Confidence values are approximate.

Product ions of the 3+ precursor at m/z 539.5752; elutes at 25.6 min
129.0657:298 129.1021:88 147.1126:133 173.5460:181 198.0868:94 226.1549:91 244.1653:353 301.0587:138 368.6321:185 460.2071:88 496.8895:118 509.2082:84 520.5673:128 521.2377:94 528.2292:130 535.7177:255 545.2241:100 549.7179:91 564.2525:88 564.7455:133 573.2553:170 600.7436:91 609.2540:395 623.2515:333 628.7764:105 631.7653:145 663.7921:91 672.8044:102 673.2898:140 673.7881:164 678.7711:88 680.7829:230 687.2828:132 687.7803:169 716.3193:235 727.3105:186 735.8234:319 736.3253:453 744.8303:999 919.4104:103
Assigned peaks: nothing assigned
Call: none found
Precursor neutral mass: 1615.704 Da

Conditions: The material is from Homo sapiens. The peptides come from proteins digested with trypsin. The spectra were recorded on Orbitrap Fusion.